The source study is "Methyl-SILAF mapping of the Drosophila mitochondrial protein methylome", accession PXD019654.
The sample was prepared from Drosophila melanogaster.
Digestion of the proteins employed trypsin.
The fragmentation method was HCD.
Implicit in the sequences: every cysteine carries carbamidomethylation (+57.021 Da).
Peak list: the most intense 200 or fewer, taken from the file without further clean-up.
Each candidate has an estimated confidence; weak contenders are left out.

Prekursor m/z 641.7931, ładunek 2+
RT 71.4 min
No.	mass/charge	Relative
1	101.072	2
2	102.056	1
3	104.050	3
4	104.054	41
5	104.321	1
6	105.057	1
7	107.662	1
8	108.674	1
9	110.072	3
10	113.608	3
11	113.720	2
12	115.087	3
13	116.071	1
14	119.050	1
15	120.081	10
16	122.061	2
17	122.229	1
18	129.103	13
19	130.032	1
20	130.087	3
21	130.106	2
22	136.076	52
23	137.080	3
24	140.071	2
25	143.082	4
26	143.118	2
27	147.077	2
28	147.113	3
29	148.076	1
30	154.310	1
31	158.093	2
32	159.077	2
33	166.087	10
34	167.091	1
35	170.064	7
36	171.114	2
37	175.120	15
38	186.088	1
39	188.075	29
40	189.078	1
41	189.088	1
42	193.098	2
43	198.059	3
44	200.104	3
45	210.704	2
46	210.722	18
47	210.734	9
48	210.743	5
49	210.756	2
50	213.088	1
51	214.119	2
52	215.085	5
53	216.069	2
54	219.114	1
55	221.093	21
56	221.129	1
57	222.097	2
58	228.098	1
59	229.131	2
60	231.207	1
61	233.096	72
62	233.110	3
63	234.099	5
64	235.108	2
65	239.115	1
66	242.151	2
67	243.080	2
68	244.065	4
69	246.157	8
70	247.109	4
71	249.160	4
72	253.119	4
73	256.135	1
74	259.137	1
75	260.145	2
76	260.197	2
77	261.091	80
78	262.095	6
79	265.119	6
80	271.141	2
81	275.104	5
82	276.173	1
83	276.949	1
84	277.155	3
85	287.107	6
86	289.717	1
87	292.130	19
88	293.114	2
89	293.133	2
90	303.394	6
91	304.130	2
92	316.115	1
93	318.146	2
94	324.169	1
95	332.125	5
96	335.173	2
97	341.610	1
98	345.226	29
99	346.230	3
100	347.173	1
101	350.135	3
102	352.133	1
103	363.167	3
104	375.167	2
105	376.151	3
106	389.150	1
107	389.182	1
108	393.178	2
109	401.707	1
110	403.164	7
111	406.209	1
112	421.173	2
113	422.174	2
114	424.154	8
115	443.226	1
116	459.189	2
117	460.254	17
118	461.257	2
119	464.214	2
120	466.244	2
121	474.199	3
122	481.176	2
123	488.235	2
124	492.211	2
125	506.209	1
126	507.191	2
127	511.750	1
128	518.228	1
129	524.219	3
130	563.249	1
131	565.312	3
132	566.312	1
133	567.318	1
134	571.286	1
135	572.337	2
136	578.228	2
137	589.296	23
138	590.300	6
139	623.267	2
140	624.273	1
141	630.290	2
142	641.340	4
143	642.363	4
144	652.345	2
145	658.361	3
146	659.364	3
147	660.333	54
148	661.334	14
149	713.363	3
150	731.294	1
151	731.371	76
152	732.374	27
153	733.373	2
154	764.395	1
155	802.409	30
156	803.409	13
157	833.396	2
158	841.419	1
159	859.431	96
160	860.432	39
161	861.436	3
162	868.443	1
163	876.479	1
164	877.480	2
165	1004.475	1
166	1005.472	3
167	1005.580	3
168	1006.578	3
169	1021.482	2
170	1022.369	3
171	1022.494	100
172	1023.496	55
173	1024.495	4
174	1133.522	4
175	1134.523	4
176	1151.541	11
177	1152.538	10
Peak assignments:
175.120 → y1 +R
246.157 → y2 +A
345.226 → y3 +V
460.254 → y4 +D
589.296 → y5 +E
660.333 → y6 +A
731.371 → y7 +A
802.409 → y8 +A
401.707 → y8^2+
859.431 → y9 +G
1022.494 → y10 +Y
511.750 → y10^2+
1151.541 → y11 +E
261.091 → b2 +ME
424.154 → b3 +Y
481.176 → b4 +G
158.093 → y1-NH3
229.131 → y2-NH3
443.226 → y4-NH3
571.286 → y5-H2O
713.363 → y7-H2O
841.419 → y9-H2O
1004.475 → y10-H2O
1005.472 → y10-NH3
1133.522 → y11-H2O
243.080 → b2-H2O
233.096 → a2
115.087 → int AA-CO
143.082 → int AA
143.118 → int VA-CO
171.114 → int VA
193.098 → int YG-CO
200.104 → int GAA
214.119 → int AAA
221.093 → int YG
265.119 → int EY-CO
271.141 → int GAAA
275.104 → int EY-H2O
292.130 → int YGA
293.114 → int EY
316.115 → int AED
332.125 → int EYG-H2O
350.135 → int EYG
363.167 → int YGAA
421.173 → int EYGA
102.056 → immonium E
104.054 → immonium M
136.076 → immonium Y
105.057 → immonium M M+1
137.080 → immonium Y M+1
222.097 → int YG M+1
234.099 → a2 M+1
262.095 → b2 M+1
293.133 → int YGA M+1
346.230 → y3 M+1
461.257 → y4 M+1
590.300 → y5 M+1
661.334 → y6 M+1
732.374 → y7 M+1
733.373 → y7 M+2
803.409 → y8 M+1
860.432 → y9 M+1
861.436 → y9 M+2
1023.496 → y10 M+1
1024.495 → y10 M+2
1134.523 → y11-H2O M+1
1152.538 → y11 M+1
Putative peptide: MEYGAAAEDVAR
How sure: secure
Modifications: none | Chemical formula: C53H83N15O20S | Monoisotopic mass: 1281.5660 Da | Precursor mass error: +4.4 ppm | Backbone bonds with an ion: 11 of 11 | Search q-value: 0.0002 | Protein match: Dihydrolipoyl dehydrogenase (Dld, Q9VVL7) | Protein's organism: Drosophila melanogaster